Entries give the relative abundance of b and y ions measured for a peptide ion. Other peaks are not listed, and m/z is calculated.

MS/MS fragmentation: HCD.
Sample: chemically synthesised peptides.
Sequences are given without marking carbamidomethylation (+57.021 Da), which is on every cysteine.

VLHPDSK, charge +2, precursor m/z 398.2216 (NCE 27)
picco 583.283 int. 100 [y5]
picco 696.367 int. 39 [y6]
picco 213.160 int. 34 [b2]
picco 348.687 int. 5 [y6++]
picco 147.113 int. 1 [y1]
picco 562.298 int. 1 [b5]

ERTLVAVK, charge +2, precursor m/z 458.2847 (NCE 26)
picco 670.388 int. 100 [b6]
picco 147.113 int. 77 [y1]
picco 769.457 int. 75 [b7]
picco 599.351 int. 25 [b5]
picco 393.763 int. 23 [y7++]
picco 246.181 int. 20 [y2]
picco 317.218 int. 11 [y3]
picco 335.698 int. 7 [b6++]
picco 500.283 int. 5 [b4]
picco 630.419 int. 3 [y6]
picco 286.151 int. 2 [b2]
picco 416.287 int. 2 [y4]
picco 300.179 int. 2 [b5++]
picco 385.232 int. 1 [b7++]
picco 387.199 int. 1 [b3]

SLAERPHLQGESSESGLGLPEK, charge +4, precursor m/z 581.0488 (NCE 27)
picco 543.314 int. 100 [y5]
picco 373.208 int. 59 [y3]
picco 833.395 int. 48 [b16++]
picco 761.368 int. 41 [b14++]
picco 713.419 int. 22 [y7]
picco 653.331 int. 20 [b12++]
picco 800.451 int. 20 [y8]
picco 696.847 int. 19 [b13++]
picco 609.815 int. 16 [b11++]
picco 656.398 int. 16 [y6]
picco 328.703 int. 11 [y6++]
picco 486.292 int. 10 [y4]
picco 804.884 int. 9 [b15++]
picco 918.448 int. 8 [b18++]
picco 400.729 int. 7 [y8++]
picco 147.113 int. 6 [y1]
picco 516.783 int. 4 [b9++]
picco 557.304 int. 4 [b5]
picco 201.123 int. 4 [b2]
picco 791.416 int. 3 [b7]
picco 904.500 int. 3 [b8]
picco 536.925 int. 3 [b15+++]
picco 357.213 int. 2 [y7++]
picco 272.160 int. 2 [b3]
picco 276.155 int. 2 [y2]
picco 555.932 int. 2 [b16+++]
picco 593.627 int. 1 [b17+++]
picco 1032.558 int. 1 [b9]
picco 556.613 int. 1 [y16+++]
picco 612.634 int. 1 [b18+++]
picco 889.937 int. 1 [b17++]
picco 707.691 int. 1 [y20+++]
picco 187.108 int. 1 [y3++]
picco 452.754 int. 1 [b8++]
picco 396.212 int. 1 [b7++]
picco 406.879 int. 1 [b11+++]

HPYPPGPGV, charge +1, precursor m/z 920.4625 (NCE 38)
picco 523.287 int. 100 [y6]
picco 426.235 int. 42 [y5]
picco 272.160 int. 31 [y3]
picco 235.119 int. 15 [b2]
picco 329.182 int. 14 [y4]
picco 398.182 int. 4 [b3]

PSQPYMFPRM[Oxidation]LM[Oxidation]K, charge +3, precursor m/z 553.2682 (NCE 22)
picco 673.327 int. 100 [y10++]
picco 780.872 int. 28 [y12++]
picco 737.356 int. 20 [y11++]
picco 313.151 int. 13 [b3]
picco 185.092 int. 9 [b2]
picco 147.113 int. 5 [y1]
picco 756.346 int. 3 [b12++]
picco 543.269 int. 3 [y8++]
picco 624.801 int. 3 [y9++]
picco 682.828 int. 2 [b11++]

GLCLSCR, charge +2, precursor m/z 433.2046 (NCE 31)
picco 695.296 int. 100 [y5]
picco 422.182 int. 82 [y3]
picco 535.266 int. 69 [y4]
picco 171.113 int. 14 [b2]
picco 331.143 int. 14 [b3]
picco 175.119 int. 12 [y1]
picco 348.152 int. 12 [y5++]
picco 335.150 int. 8 [y2]
picco 404.694 int. 1 [y6++]
picco 268.136 int. 1 [y4++]

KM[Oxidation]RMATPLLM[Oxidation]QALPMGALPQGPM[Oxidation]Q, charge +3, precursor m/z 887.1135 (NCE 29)
picco 673.297 int. 100 [y6]
picco 391.165 int. 50 [y3]
picco 994.022 int. 49 [b18++]
picco 702.862 int. 49 [b12++]
picco 448.186 int. 49 [y4]
picco 759.404 int. 40 [b13++]
picco 147.076 int. 35 [y1]
picco 1142.533 int. 26 [y11]
picco 937.480 int. 25 [b17++]
picco 1517.800 int. 16 [b13]
picco 667.343 int. 15 [b11++]
picco 735.364 int. 14 [b6]
picco 1106.577 int. 13 [b20++]
picco 294.112 int. 12 [y2]
picco 1135.088 int. 12 [b21++]
picco 901.961 int. 7 [b16++]
picco 786.381 int. 7 [y7]
picco 945.501 int. 7 [b8]
picco 1205.620 int. 7 [b10]
picco 603.314 int. 6 [b10++]
picco 1058.585 int. 6 [b9]
picco 473.254 int. 4 [b8++]

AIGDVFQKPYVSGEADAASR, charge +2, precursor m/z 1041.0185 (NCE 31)
picco 1222.570 int. 100 [y12]
picco 404.225 int. 27 [y4]
picco 1350.665 int. 16 [y13]
picco 863.385 int. 16 [y9]
picco 357.177 int. 11 [b4]
picco 456.245 int. 10 [b5]
picco 731.372 int. 7 [b7]
picco 1478.723 int. 6 [y14]
picco 603.314 int. 6 [b6]
picco 590.289 int. 6 [y6]
picco 962.454 int. 6 [y10]
picco 1625.792 int. 5 [y15]
picco 776.353 int. 5 [y8]
picco 675.836 int. 5 [y13++]
picco 1125.517 int. 5 [y11]
picco 185.128 int. 4 [b2]
picco 862.934 int. 4 [y16++]
picco 859.467 int. 4 [b8]
picco 948.958 int. 4 [y18++]
picco 175.119 int. 4 [y1]
picco 813.400 int. 3 [y15++]
picco 910.447 int. 3 [b18++]
picco 519.252 int. 2 [y5]
picco 242.150 int. 2 [b3]
picco 1005.500 int. 2 [y19++]
picco 1218.652 int. 2 [b11]
picco 262.151 int. 1 [y2]
picco 333.188 int. 1 [y3]
picco 611.789 int. 1 [y12++]
picco 956.520 int. 1 [b9]
picco 1677.812 int. 1 [b16]
picco 1119.583 int. 1 [b10]
picco 920.447 int. 1 [y17++]
picco 719.332 int. 1 [y7]
picco 739.865 int. 1 [y14++]
picco 839.410 int. 1 [b16++]
picco 1724.860 int. 1 [y16]
picco 1896.909 int. 1 [y18]
picco 1305.684 int. 1 [b12]

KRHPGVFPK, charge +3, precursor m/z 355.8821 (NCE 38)
picco 244.166 int. 100 [y2]
picco 288.672 int. 46 [b5++]
picco 147.113 int. 45 [y1]
picco 338.206 int. 42 [b6++]
picco 285.203 int. 31 [b2]
picco 422.262 int. 25 [b3]
picco 547.324 int. 21 [y5]

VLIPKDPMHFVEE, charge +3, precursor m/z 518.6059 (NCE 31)
picco 213.160 int. 100 [b2]
picco 148.060 int. 64 [y1]
picco 614.787 int. 45 [y10++]
picco 516.289 int. 29 [b9++]
picco 589.823 int. 17 [b10++]
picco 671.329 int. 14 [y11++]
picco 888.392 int. 13 [y7]
picco 326.244 int. 12 [b3]
picco 894.512 int. 11 [b8]
picco 1228.567 int. 8 [y10]
picco 666.419 int. 8 [b6]
picco 277.103 int. 7 [y2]
picco 1003.419 int. 7 [y8]
picco 639.357 int. 6 [b11++]
picco 703.879 int. 6 [b12++]
picco 660.299 int. 5 [y5]
picco 1131.514 int. 4 [y9]
picco 566.261 int. 4 [y9++]
picco 1031.571 int. 3 [b9]
picco 523.240 int. 2 [y4]
picco 727.871 int. 1 [y12++]
picco 763.471 int. 1 [b7]